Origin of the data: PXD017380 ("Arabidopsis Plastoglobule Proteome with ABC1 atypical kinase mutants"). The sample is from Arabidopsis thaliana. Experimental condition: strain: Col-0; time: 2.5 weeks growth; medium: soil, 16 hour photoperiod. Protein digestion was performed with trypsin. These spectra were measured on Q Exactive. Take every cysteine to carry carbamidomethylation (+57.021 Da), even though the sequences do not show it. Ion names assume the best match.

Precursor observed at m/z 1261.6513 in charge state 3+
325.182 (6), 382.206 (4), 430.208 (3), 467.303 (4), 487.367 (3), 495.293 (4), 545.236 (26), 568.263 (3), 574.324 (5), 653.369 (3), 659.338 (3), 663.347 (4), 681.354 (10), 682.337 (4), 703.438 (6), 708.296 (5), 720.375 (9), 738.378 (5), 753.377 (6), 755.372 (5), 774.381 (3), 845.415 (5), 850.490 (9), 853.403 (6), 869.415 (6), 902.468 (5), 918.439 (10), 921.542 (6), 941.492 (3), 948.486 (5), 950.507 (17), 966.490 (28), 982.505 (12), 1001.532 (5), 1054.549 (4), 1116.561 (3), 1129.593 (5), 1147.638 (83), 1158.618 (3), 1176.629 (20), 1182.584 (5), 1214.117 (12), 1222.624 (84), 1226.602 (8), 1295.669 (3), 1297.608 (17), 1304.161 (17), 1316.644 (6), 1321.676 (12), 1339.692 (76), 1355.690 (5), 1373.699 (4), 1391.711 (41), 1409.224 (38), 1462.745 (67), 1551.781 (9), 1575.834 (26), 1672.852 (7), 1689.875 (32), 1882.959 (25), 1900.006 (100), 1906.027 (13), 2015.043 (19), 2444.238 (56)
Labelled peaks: {"y4": 487.37, "y6": 703.44, "y8": 921.54, "y10": 1147.64, "y10^2": 574.32, "y12": 1391.71, "y13": 1462.75, "y14": 1575.83, "y15": 1689.88, "y17": 1900.01, "y17^2": 950.51, "y18": 2015.04, "y23": 2444.24, "y23^2": 1222.62, "y24^2": 1304.16, "y26^2": 1409.22, "y29^2": 1551.78, "b5": 382.21, "b6": 495.29, "b8": 681.35, "b9": 738.38, "b11": 966.49, "b13": 1176.63, "b14": 1339.69, "y12-H2O": 1373.70, "y15-NH3": 1672.85, "y23-NH3^2": 1214.12, "b8-H2O": 663.35, "b9-H2O": 720.38, "b11-H2O": 948.49, "b13-H2O": 1158.62, "b14-H2O": 1321.68, "int(PGGAF)": 430.21, "int(PGGAFD)": 545.24}
Proposed peptides:
1. IGGGPLGEGLDPLYPGGAFDPLNLAEDPEAFSELKVK - confident
Monoisotopic mass: 3781.9091 Da; Mass error: +6.1 ppm; Bond coverage: 17 of 36; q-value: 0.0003; Precursor neutral mass: 3781.932 Da; Order not shown by the fragments: I1-P5, G7-E8, L10-D11, P12-L13, P15-F19, P21-L22, E26-D27, P28-E29, A30-F31, S32-E33, L34-K37